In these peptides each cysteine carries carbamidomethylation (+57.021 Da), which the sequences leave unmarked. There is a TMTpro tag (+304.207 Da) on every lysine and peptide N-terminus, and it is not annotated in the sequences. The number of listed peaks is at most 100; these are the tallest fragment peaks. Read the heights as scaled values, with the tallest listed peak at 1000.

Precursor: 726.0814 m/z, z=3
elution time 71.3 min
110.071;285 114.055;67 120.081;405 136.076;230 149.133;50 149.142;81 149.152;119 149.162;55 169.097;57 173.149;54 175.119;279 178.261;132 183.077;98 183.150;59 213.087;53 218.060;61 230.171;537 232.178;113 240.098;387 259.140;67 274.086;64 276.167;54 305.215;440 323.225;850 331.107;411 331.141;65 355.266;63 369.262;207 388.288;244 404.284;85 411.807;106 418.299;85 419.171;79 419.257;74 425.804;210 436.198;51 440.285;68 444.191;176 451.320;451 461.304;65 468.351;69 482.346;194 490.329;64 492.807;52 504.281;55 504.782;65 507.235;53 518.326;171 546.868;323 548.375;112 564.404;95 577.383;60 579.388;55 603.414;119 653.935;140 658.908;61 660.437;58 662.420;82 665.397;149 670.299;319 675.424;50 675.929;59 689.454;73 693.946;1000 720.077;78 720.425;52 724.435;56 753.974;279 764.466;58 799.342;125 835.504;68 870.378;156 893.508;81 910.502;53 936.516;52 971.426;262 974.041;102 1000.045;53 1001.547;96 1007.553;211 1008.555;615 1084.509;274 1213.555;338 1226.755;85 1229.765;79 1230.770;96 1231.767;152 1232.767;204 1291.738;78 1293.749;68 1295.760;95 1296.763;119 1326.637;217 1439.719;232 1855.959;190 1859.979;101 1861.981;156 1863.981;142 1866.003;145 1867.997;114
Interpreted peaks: 175.12: y1 +R | 276.17: y2 +T | 436.20: y3 +C | 507.24: y4 +A | 670.30: y5 +Y | 799.34: y6 +E | 870.38: y7 +A | 971.43: y8 +T | 1084.51: y9 +L | 1213.56: y10 +E | 1326.64: y11 +I | 1439.72: y12 +L | 369.26: b1++ +K | 425.80: b2++ +L | 482.35: b3++ +I | 546.87: b4++ +E | 603.41: b5++ +L | 653.94: b6++ +T | 689.45: b7++ +A | 753.97: b8++ +E | 835.50: b9++ +Y | 259.14: y2-NH3 | 419.17: y3-NH3 | 720.08: precursor-H2O+++ | 136.08: imm Y | 305.22: tag ion
Best match: KLIELTAEYACTR (prob. 99%)
Formula: C84[13C]14H164N20[15N]4O28S; Bonds covered: 12 of 12; Protein match: Complex I assembly factor ACAD9, mitochondrial (Acad9, Q8JZN5); Residues: 321-333; Taxon: Mus musculus

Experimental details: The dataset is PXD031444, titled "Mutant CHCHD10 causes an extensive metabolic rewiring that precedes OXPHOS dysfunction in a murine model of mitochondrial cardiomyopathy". The sample was taken from Mus musculus. Protease for the digest: trypsin. The mass spectrometer used was Orbitrap Fusion Lumos, with HCD as the fragmentation method.